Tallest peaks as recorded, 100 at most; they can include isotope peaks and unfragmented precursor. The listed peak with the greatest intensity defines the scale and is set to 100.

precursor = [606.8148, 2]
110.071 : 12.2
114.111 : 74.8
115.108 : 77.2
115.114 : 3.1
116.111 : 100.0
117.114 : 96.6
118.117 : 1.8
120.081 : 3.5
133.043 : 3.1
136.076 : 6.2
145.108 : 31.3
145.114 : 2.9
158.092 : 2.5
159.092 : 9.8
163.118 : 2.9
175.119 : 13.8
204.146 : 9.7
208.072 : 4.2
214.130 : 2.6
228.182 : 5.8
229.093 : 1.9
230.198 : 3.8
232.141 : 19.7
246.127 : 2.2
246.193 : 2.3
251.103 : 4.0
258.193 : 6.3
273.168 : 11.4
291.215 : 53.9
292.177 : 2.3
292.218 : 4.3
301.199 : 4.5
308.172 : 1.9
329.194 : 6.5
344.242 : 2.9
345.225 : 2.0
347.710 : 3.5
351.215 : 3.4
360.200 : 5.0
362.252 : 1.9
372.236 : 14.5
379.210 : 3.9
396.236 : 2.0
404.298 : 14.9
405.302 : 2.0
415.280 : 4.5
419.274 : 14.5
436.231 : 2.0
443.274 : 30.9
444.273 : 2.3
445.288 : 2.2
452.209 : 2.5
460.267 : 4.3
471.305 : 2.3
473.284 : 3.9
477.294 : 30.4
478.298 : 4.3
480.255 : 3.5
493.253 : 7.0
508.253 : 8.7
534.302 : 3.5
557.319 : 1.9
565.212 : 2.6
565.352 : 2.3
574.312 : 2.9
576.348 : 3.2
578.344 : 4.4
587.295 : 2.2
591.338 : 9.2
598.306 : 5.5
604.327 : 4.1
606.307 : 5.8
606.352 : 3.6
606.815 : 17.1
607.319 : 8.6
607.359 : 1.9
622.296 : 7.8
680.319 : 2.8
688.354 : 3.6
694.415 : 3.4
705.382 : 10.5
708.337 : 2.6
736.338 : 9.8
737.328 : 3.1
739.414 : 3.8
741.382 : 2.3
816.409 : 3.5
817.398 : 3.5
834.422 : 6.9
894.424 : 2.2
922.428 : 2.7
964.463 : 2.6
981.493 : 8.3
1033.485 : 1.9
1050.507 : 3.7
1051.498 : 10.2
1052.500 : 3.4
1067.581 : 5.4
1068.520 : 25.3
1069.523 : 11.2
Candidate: [+144.1021]-SFENNWK[+144.1021]
Conf.: very strong, 99%
Mods: an iTRAQ 4-plex tag on the N-terminus and an iTRAQ 4-plex tag on K7 | Formula: C50[13C]6H81N13[15N]2O15 | Theoretical neutral mass: 1211.6179 Da | Matched intensity: 65% | Bond coverage: 6 of 6 | From protein: ATP-dependent 6-phosphofructokinase, liver type (Pfkl, P12382) | Location: 377-383 | Organism: Mus musculus
Peak identities: 291.215 y1, 477.294 y2, 591.338 y3, 705.382 y4, 834.422 y5, 981.493 y6, 232.141 b1, 379.210 b2, 508.253 b3, 622.296 b4, 736.338 b5, 460.267 y2-17, 574.312 y3-17, 688.354 y4-17, 816.409 y5-18, 817.398 y5-17, 964.463 y6-17, 204.146 a1, 351.215 a2, 480.255 a3, 598.306 precursor-17^2+, 606.815 precursor^2+, 120.081 immonium F, 159.092 immonium W, 145.108 tag ion, 114.111 tag reporter, 115.108 tag reporter, 115.114 tag reporter, 116.111 tag reporter, 117.114 tag reporter, 118.117 tag reporter 13C, 292.218 y1 13C, 478.298 y2 13C, 607.319 precursor^2+ 13C

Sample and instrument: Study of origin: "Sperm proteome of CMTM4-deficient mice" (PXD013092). The material is from Mus musculus. Recorded for this sample: material: sperm; itraq mix: Cmtm4 knockout and wild type. The digest was prepared with trypsin. The mass spectrometer used for acquisition was Q Exactive.